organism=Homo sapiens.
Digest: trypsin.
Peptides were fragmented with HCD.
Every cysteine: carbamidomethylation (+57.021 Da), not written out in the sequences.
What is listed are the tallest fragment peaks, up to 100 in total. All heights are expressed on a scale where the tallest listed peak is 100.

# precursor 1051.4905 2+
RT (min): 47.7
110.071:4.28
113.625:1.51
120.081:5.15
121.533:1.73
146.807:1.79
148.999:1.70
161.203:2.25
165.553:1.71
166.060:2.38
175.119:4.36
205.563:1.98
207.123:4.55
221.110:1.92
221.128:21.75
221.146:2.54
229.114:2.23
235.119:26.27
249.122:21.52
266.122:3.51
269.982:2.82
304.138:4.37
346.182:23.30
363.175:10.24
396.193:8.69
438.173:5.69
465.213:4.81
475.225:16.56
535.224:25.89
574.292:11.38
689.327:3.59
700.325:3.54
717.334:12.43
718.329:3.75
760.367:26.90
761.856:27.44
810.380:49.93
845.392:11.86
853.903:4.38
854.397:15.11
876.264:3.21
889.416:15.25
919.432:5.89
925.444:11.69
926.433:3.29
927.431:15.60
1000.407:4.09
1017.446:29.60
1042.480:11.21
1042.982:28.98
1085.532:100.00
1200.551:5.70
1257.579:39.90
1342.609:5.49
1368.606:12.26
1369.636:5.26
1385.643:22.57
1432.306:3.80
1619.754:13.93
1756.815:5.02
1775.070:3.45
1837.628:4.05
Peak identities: [(175.119, "y1 +R"), (346.182, "y3 +GN"), (475.225, "y4 +E"), (574.292, "y5 +V"), (760.367, "y6 +W"), (889.416, "y7 +E"), (1085.532, "y9 +PV"), (1200.551, "y10 +D"), (1257.579, "y11 +G"), (1385.643, "y12 +Q"), (761.856, "y13++ +H"), (1619.754, "y14 +P"), (810.380, "y14++"), (853.903, "y15++ +S"), (927.431, "y16++ +F"), (249.122, "b2 +TF"), (396.193, "b3 +F"), (717.334, "b6 +SPH"), (845.392, "b7 +Q"), (1017.446, "b9 +GD"), (1342.609, "b12 +PVE"), (1756.815, "b15 +WVE"), (1368.606, "y12-NH3"), (465.213, "b4-H2O"), (1000.407, "b9-NH3"), (221.128, "a2"), (1042.480, "parent-H2O++"), (1042.982, "parent-NH3++"), (207.123, "int PH-CO"), (235.119, "int PH"), (266.122, "int HQ"), (363.175, "int PHQ"), (438.173, "int HQGD"), (535.224, "int PHQGD"), (110.071, "immonium H"), (120.081, "immonium F")]
Ranked matches:
1. TFFSPHQGDPVEWVEGNR (very high)
Modified residues: none; Precursor error: +0.5 ppm; Matched intensity: 87%; Bonds covered: 14 of 17; Protein: Zinc finger protein 169 (ZNF169, Q14929); Location: 163-180; Observed mass: 2100.966 Da; Residues the ladder does not order: T1-F2, P10-V11, G16-N17